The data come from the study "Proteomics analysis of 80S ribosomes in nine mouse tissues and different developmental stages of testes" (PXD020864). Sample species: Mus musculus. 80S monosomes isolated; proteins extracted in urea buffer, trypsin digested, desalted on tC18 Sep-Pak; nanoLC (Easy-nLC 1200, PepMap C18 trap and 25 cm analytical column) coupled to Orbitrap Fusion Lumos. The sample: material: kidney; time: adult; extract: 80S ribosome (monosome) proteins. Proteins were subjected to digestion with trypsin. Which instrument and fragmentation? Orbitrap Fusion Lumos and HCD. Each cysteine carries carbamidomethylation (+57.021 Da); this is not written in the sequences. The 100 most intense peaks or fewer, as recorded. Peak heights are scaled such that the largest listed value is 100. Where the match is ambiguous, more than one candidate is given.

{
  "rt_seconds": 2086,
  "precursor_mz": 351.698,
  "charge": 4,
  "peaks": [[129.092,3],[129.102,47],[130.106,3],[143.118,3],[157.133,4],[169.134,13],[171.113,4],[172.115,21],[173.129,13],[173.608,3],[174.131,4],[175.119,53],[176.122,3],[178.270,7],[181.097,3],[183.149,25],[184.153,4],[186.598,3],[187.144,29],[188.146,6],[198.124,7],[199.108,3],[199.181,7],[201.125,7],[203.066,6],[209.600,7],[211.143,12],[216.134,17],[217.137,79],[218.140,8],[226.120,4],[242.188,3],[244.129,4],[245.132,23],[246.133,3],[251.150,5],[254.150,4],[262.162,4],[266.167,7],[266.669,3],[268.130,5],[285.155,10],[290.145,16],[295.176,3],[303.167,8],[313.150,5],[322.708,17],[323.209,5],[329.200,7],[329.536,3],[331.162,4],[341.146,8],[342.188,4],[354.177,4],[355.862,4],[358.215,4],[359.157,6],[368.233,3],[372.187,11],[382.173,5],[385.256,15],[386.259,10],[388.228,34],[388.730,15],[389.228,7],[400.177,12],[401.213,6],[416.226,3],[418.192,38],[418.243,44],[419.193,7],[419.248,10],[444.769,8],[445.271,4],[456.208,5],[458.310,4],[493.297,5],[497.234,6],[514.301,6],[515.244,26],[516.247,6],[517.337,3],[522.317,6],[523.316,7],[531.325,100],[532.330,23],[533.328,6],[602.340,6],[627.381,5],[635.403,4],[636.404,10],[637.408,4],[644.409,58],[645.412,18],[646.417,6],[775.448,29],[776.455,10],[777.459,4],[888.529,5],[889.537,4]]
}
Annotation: 175.12 = y1 | 176.12 = y1 iso1 | 183.15 = int(PI-28) | 184.15 = int(PI-28) iso1 | 198.12 = b2-18 | 199.11 = b2-17 | 203.07 = int(SD) | 209.60 = b4^2 | 211.14 = int(PI) | 216.13 = b2 | 217.14 = int(IM-28) | 218.14 = int(IM-28) iso1 | 242.19 = int(LK) | 244.13 = int(KD) | 245.13 = int(IM) | 246.13 = int(IM) iso1 | 266.17 = y4^2 | 266.67 = y4^2 iso1 | 285.16 = b3-18 | 290.15 = y2 | 303.17 = b3 | 313.15 = int(KSD-18) | 322.71 = y5^2 | 323.21 = y5^2 iso1 | 329.20 = y8^3 | 329.54 = y8^3 iso1 | 331.16 = int(KSD) | 358.22 = int(IML) | 388.23 = y6^2 | 388.73 = y6^2 iso1 | 389.23 = y6^2 iso2 | 401.21 = y3-17 | 418.19 = b4 | 418.24 = y3 | 419.19 = b4 iso1 | 419.25 = y3 iso1 | 444.77 = y7^2 | 445.27 = y7^2 iso1 | 493.30 = y8^2 | 497.23 = b5-18 | 514.30 = y4-17 | 515.24 = b5 | 516.25 = b5 iso1 | 531.33 = y4 | 532.33 = y4 iso1 | 533.33 = y4 iso2 | 627.38 = y5-17 | 644.41 = y5 | 645.41 = y5 iso1 | 646.42 = y5 iso2 | 775.45 = y6 | 776.46 = y6 iso1 | 777.46 = y6 iso2 | 888.53 = y7 | 889.54 = y7 iso1
Sequences that fit:
1. SKSDPIMLLKDR with an M+1 precursor	90%
2. ESLWPFLIDKR	5%
The fragments do not clearly separate these candidates.
Mods: none
Matched intensity: 71%
Cleavages seen: 10 of 11
Order taken from the database: S1-K2